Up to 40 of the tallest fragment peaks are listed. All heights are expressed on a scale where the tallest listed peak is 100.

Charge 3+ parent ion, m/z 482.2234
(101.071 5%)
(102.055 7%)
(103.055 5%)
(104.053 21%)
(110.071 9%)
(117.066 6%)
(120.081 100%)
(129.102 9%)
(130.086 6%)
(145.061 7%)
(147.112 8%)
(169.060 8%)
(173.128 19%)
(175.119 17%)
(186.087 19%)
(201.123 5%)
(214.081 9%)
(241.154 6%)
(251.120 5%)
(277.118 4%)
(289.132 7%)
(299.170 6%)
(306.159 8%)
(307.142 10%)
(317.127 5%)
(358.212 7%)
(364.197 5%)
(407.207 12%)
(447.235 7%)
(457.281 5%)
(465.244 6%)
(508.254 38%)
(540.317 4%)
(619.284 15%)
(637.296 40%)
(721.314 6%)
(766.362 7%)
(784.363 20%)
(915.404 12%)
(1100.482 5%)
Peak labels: 120.081 -> imm(F), 637.296 -> y5, 508.254 -> y4, 104.053 -> imm(M), 784.363 -> y6, 186.087 -> internal GQ, 173.128 -> internal SI-CO, 175.119 -> y1, 619.284 -> y5-H2O, 407.207 -> y3, 915.404 -> y7, 214.081 -> b3-H2O, 306.159 -> y2, 289.132 -> y2-NH3, 145.061 -> b2, 102.055 -> imm(E), 299.170 -> internal IGQ, 117.066 -> a2, 1100.482 -> y9, 201.123 -> internal SI, 101.071 -> imm(Q), 317.127 -> internal GQM, 277.118 -> internal FE
Top hit: GSSIGQMFETTMR
Assignment confidence: 99%
Chemical formula: C59H97N17O21S2; Error: -0.2 ppm; Bond coverage: 9 of 12; Neutral mass: 1443.648 Da; Order not shown by the fragments: G1-S2, S3-I4, G5-Q6

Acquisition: Species in the dataset: Aedes aegypti and Dengue virus. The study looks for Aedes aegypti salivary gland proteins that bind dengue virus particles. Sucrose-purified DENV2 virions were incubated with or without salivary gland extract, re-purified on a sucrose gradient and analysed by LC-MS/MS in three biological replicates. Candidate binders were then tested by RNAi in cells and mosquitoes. Digest: trypsin.